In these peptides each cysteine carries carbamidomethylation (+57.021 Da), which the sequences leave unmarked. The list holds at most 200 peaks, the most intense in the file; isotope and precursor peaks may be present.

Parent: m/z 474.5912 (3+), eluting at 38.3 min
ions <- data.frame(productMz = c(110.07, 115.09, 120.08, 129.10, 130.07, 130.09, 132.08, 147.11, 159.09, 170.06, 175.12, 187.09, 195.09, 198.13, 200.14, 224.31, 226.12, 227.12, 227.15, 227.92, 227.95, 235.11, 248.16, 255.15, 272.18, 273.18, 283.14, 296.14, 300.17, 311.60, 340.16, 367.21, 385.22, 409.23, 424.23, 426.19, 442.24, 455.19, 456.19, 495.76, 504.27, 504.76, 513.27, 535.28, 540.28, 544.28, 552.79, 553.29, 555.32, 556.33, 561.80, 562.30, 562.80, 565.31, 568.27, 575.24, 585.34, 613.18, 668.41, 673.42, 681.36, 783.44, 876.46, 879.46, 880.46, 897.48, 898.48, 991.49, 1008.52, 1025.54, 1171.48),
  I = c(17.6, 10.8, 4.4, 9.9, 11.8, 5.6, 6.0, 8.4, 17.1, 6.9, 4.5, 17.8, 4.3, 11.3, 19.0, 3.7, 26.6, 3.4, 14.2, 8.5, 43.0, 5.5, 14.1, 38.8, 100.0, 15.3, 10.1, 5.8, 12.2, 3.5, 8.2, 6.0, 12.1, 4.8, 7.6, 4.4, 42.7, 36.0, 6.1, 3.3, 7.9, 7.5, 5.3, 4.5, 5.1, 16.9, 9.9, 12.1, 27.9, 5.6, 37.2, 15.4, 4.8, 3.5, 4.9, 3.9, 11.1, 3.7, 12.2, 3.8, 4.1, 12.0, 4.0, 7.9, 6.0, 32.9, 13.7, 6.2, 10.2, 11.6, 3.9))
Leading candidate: WIPQNDLLGHTK
Chance of being right: 0.99
Mods: none; Mass error: +3.8 ppm; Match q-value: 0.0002; Protein match: UDP-glucuronosyltransferase (LOC101713242, A0AAX6QLR3); Observed mass: 1420.752 Da; Residues whose order the peaks leave open: W1-I2
Ions assigned:
y1 147.11
y2 248.16
y3 385.22
y4 442.24
y5 555.32
y6 668.41
y7 783.44
y8 897.48
y9 1025.54
y9^2+ 513.27
y10^2+ 561.80
b2 300.17
y1-18 129.10
y1-17 130.09
y3-18 367.21
y4-18 424.23
y8-18 879.46
y9-17 1008.52
y9-18^2+ 504.27
y10-18^2+ 552.79
y10-17^2+ 553.29
a2 272.18
GH internal 195.09
PQ-28 internal 198.13
PQ internal 226.12
GHT internal 296.14
PQND internal 455.19
PQNDL internal 568.27
PQNDLL internal 681.36
imm(H) 110.07
imm(W) 159.09
PQ internal isotope 227.12
a2 isotope 273.18
y5 isotope 556.33
y10^2+ isotope 562.30
y8-18 isotope 880.46
y8 isotope 898.48

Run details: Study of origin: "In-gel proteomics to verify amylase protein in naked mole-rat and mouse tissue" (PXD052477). The study covers Mus musculus and Heterocephalus glaber. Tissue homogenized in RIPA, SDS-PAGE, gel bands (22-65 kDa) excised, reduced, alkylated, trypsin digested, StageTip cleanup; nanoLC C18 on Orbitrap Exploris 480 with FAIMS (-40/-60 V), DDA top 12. Sample conditions: extract: in-gel tryptic digest. enzyme=trypsin. Instrument = Orbitrap Exploris 480; fragmentation = HCD.